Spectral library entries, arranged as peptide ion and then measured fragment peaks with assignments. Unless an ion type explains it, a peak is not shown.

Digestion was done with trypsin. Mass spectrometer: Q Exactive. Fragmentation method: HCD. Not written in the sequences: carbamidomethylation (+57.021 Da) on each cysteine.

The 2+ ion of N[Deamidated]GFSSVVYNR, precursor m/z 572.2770
<peaks>
120.081; 1.00 Imm-F
136.076; 0.07 Imm-Y
173.056; 0.06 b2
175.119; 0.16 y1
235.107; 0.05 int FS
289.161; 0.06 y2
292.129; 0.05 a3
320.124; 0.11 b3
389.145; 0.04 b4-H2O
407.156; 0.04 b4
452.224; 0.17 y3
551.293; 0.30 y4
575.247; 0.04 b6-H2O
650.362; 0.19 y5
737.394; 0.28 y6
824.426; 0.44 y7
</peaks>
Probability: 0.98

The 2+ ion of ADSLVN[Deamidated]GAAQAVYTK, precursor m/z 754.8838
<peaks>
129.102; 0.03 y1-H2O
136.076; 0.09 Imm-Y
147.113; 0.04 y1
171.113; 0.02 int AV
173.128; 0.08 int SL-CO
185.165; 0.05 int LV-CO
187.071; 0.09 b2
201.124; 0.11 int SL
213.160; 0.03 int LV
248.161; 0.07 y2
256.093; 0.23 b3-H2O
274.103; 0.35 b3
282.181; 0.02 int SLV-H2O
298.139; 0.04 int DSL-H2O
300.193; 0.04 int SLV
316.149; 0.04 int DSL
359.193; 0.16 a4
369.177; 0.31 b4-H2O
387.187; 0.25 b4
411.224; 0.18 y3
415.219; 0.04 int DSLV
458.262; 0.07 a5
468.247; 0.04 b5-H2O
486.258; 0.09 b5
510.294; 0.06 y4
561.793; 0.10 y11(2+)
581.333; 0.08 y5
709.390; 0.05 y6
780.425; 0.09 y7
851.461; 0.07 y8
908.485; 0.09 y9
1005.499; 0.04 y10-H2O
1006.491; 0.05 y10-NH3
1023.511; 1.00 y10
1104.561; 0.04 y11-H2O
1122.579; 0.38 y11
</peaks>
Probability: 0.99

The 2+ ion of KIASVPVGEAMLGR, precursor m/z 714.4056
<peaks>
175.119; 0.21 y1
242.186; 0.06 b2
258.144; 0.07 int ASV
313.223; 0.05 b3
471.329; 0.16 a5
481.314; 0.12 b5-H2O
499.326; 0.27 b5
733.367; 0.06 y7
929.487; 1.00 y9
1028.554; 0.07 y10
1115.588; 0.10 y11
1186.625; 0.28 y12
</peaks>
Probability: 0.99

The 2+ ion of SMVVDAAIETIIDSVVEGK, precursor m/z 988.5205
<peaks>
143.082; 0.12 int AA
191.085; 0.21 a2
204.134; 0.27 y2
219.080; 0.80 b2
258.108; 0.12 int DAA
286.140; 0.09 int VDA
300.137; 0.07 b3-H2O
314.171; 0.16 int VVD
315.167; 0.16 y3-H2O
318.148; 0.83 b3
333.177; 0.23 y3
357.176; 0.10 int VDAA
371.192; 0.07 int DAAI
385.208; 0.05 int VVDA
417.218; 0.14 b4
432.245; 0.32 y4
514.228; 0.13 b5-H2O
531.317; 0.09 y5
532.244; 0.10 b5
585.270; 0.22 b6-H2O
603.281; 0.22 b6
618.346; 0.35 y6
646.325; 0.06 a7
656.305; 0.23 b7-H2O
674.318; 0.43 b7
733.373; 0.36 y7
769.387; 0.06 b8-H2O
787.401; 0.18 b8
846.457; 0.57 y8
916.445; 0.09 b9
959.541; 0.28 y9
999.485; 0.12 b10-H2O
1060.589; 0.58 y10
1112.558; 0.09 b11-H2O
1171.628; 0.12 y11-H2O
1189.632; 1.00 y11
1302.716; 0.81 y12
1373.756; 0.54 y13
1444.792; 0.25 y14
1559.818; 0.47 y15
1658.888; 0.19 y16
</peaks>
Probability: 0.99

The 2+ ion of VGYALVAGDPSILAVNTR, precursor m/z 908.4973
<peaks>
136.076; 0.17 Imm-Y
175.119; 0.17 y1
292.130; 0.18 int GYA
314.208; 0.11 int SIL
320.161; 0.16 b3
363.204; 0.08 a4
390.210; 0.09 y3
391.198; 0.24 b4
405.213; 0.24 int GYAL
504.282; 0.43 b5
560.316; 0.09 y5
603.352; 0.15 b6
673.396; 0.08 y6
970.570; 1.00 y9
1085.596; 0.13 y10
1142.617; 0.65 y11
1213.654; 0.84 y12
1312.722; 0.41 y13
1425.812; 0.10 y14
</peaks>
Probability: 0.90